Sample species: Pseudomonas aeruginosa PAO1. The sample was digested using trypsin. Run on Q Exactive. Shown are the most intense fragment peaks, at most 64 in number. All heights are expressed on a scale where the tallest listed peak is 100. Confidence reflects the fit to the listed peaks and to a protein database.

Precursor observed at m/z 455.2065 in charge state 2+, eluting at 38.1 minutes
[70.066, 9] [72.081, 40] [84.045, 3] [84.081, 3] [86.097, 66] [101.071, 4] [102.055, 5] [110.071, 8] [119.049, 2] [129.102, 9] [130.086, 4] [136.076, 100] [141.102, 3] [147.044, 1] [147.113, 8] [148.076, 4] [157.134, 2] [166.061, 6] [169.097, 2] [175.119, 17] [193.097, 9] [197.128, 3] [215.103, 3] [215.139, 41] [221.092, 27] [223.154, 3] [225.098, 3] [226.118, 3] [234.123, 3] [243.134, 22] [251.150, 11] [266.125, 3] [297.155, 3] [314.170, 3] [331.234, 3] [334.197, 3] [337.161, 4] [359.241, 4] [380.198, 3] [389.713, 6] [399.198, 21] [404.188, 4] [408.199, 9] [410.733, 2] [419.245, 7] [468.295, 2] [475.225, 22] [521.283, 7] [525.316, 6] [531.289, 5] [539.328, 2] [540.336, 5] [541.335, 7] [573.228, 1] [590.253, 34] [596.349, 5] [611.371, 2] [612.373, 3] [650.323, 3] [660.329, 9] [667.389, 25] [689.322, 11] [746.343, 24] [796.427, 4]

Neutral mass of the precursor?
Take the m/z, subtract 1.00728, multiply what remains by 2, and you get 908.398 Da.

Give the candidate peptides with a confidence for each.
1. YGVDANDR | very high, 99%

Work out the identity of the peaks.
72.081: V immonium; 136.076: Y immonium; 175.119: y(1); 193.097: a(2); 215.103: int VD; 221.092: b(2); 404.188: y(3); 475.225: y(4); 573.228: y(5)-NH3; 590.253: y(5); 689.322: y(6); 746.343: y(7)
Looks chimeric with: LEAAGHAIK/2 at m/z 455.26, with 147.113: y(1); 243.134: b(2); 314.170: b(3); 331.234: y(3); 468.295: y(4); 525.316: y(5); 596.349: y(6); 650.323: b(7); 667.389: y(7); 796.427: y(8)